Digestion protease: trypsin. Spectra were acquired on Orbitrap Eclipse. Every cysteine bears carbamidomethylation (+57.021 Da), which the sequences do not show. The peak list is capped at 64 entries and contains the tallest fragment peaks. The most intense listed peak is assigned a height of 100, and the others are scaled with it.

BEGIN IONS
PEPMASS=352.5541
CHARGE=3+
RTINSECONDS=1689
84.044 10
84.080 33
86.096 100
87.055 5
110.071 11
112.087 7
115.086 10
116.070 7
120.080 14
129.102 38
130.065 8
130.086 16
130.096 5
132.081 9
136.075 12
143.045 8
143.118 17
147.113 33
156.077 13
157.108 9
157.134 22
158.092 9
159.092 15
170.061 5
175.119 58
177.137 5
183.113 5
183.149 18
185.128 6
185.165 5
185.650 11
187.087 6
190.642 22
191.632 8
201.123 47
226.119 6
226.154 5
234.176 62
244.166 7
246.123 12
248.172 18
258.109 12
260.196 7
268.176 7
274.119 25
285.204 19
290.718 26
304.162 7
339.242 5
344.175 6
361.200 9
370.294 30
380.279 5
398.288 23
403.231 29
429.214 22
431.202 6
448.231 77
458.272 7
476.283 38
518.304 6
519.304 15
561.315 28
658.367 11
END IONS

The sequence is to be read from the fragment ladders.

For precursor m/z 352.5541 and charge 3+: neutral mass 1054.640 Da.

y ladder from the C-terminus, baseline water + proton = 19.018:
y1 175.119: +156.101 = R
y2 361.200: +186.081 = W
y3 448.231: +87.031 = S
y4 561.315: +113.084 = L/I
y5 658.367: +97.052 = P
Last y ion to whole peptide (MH+): 397.28 = a gap, left open

Series: b; read from: N-terminus; start: a proton (1.007):
b2 285.204: +284.197 = a gap that could be K + R
b3 398.288: +113.084 = L/I

Putting the steps together: (284.197 Da)LPLSWR. This is not a full sequence. Any L could be I.

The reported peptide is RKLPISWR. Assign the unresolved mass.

284.197 = RK (calculated 284.196)
The whole peptide comes to 1054.640 Da, against 1054.640 measured.

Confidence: high, 99%
Peak identities: 84.080: Imm-K-NH3, 86.096: Imm-L/I, 112.087: Imm-R-NH3, 157.108: y1-H2O, 158.092: y1-NH3, 159.092: Imm-W, 175.119: y1, 190.642: b3-H2O++, 248.172: b4++, 268.176: b2-NH3, 285.204: b2, 339.242: internal-KLP, 344.175: y2-NH3, 361.200: y2, 370.294: a3, 380.279: b3-H2O, 398.288: b3, 431.202: y3-NH3, 448.231: y3, 561.315: y4, 658.367: y5